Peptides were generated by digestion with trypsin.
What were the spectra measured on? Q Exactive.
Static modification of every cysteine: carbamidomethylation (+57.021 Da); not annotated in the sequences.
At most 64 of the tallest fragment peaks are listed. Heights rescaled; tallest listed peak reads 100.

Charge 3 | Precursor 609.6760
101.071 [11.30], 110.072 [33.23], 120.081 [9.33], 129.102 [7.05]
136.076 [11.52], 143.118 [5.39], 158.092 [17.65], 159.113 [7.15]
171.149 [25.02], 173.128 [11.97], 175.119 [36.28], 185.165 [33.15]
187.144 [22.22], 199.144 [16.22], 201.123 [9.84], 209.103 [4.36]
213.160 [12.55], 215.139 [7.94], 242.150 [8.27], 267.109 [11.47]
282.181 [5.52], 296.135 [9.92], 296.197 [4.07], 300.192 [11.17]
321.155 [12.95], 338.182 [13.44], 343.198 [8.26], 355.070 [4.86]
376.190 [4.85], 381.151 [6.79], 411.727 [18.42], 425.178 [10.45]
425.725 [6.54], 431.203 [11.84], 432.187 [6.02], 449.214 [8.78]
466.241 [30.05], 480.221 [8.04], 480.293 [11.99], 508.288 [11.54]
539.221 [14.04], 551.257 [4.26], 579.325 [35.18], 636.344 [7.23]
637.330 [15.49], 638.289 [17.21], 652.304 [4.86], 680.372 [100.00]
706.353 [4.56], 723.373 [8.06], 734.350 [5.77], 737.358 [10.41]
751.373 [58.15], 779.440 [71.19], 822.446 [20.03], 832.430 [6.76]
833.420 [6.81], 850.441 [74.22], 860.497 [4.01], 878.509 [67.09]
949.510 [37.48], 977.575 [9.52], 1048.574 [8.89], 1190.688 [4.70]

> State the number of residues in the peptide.
16 amino acid residues.

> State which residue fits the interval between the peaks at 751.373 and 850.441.
The gap is 99.068, which matches valine (V), residue mass 99.068.

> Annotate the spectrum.
101.071 -> immonium Q, 110.072 -> immonium H, 136.076 -> immonium Y, 158.092 -> y1-NH3, 171.149 -> internal VV-CO, 173.128 -> internal LS-CO, 175.119 -> y1, 185.165 -> a2, 187.144 -> internal TI-CO, 199.144 -> internal VV, 201.123 -> internal LS, 209.103 -> internal AH, 213.160 -> b2, 215.139 -> internal TI, 242.150 -> internal IQ, 267.109 -> internal HE, 282.181 -> b3-H2O, 296.135 -> internal SAH, 300.192 -> b3, 321.155 -> y2-NH3, 338.182 -> y2, 343.198 -> internal TIQ, 376.190 -> b7²⁺, 381.151 -> internal HEN, 425.178 -> internal SAHE, 425.725 -> b8²⁺, 449.214 -> y3-NH3, 466.241 -> y3, 480.221 -> internal HENV, 480.293 -> a5, 508.288 -> b5, 579.325 -> y4, 637.330 -> b6, 680.372 -> y5, 723.373 -> a7, 734.350 -> b7-NH3, 751.373 -> b7, 779.440 -> y6, 822.446 -> a8, 832.430 -> b8-H2O, 833.420 -> b8-NH3, 850.441 -> b8, 860.497 -> y7-H2O, 878.509 -> y7, 949.510 -> b9, 977.575 -> y8, 1048.574 -> b10, 1190.688 -> y10

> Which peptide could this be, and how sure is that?
#1 VLSAHENVVVVTIQYR (high)

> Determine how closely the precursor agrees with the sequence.
Against the calculated m/z of 609.6756, the error is +0.6 ppm.

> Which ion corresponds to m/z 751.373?
It is b7 at m/z 751.373: the first 7 residues (VLSAHEN), charge 1+.

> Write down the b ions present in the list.
b2, b3, b5, b6, b7, b8, b9 and b10.

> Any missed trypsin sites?
Missed cleavages: none.